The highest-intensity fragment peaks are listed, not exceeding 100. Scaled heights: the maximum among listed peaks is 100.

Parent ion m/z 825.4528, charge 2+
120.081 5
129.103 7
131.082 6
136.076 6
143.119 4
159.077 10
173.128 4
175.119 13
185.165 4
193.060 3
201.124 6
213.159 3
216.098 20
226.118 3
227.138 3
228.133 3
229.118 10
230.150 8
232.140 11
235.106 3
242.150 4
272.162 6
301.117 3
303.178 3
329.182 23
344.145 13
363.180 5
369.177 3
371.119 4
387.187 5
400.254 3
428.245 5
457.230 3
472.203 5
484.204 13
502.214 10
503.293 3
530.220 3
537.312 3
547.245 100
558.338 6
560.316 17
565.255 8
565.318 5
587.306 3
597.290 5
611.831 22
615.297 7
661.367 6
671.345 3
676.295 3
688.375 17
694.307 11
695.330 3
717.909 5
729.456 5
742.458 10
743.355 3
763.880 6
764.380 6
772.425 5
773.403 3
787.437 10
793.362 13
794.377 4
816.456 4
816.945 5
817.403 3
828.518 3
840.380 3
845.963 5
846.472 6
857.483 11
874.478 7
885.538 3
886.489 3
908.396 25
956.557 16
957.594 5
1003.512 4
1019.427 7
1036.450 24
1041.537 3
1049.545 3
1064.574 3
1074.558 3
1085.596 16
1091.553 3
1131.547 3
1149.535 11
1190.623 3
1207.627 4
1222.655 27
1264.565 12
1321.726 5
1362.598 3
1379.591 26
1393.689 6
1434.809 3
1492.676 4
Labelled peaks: 175.119 y1, 232.140 y2, 558.338 y6, 742.458 y8, 857.483 y9, 956.557 y10, 1085.596 y11, 1222.655 y12, 611.831 y12++, 1321.726 y13, 661.367 y13++, 1434.809 y14, 717.909 y14++, 216.098 b2, 329.182 b3, 1074.558 b10-H2O, 816.945 prec-NH3++, 228.133 internal LGG, 242.150 internal ALG, 344.145 internal EVD
Putative peptide: SQLVHEVDALGGVIGR
Confidence: 99%
Mods: none
Theoretical neutral mass: 1648.8897 Da
Precursor error: +0.8 ppm
Intensity explained: 28%
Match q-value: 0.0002
Stretches of unproven order: S1-Q2, A9-L10, G11-I14
Probably co-isolated: SAIDDLQDVEWM(+15.99)GR, charge 2, m/z 825.87; its peaks: 159.077 b2, 272.162 b3, 387.187 b4, 502.214 b5, 565.255 y4, 615.297 b6, 743.355 b7, 793.362 y6, 908.396 y7, 1036.450 y8, 1149.535 y9, 1264.565 y10, 1379.591 y11, 1492.676 y12

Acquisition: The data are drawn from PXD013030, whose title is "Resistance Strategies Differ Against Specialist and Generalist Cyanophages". Recorded for this sample: organism: Synechococcus; treatment: cyanophage infection. The proteins underwent trypsin digestion. Run on Q Exactive, fragmented with HCD.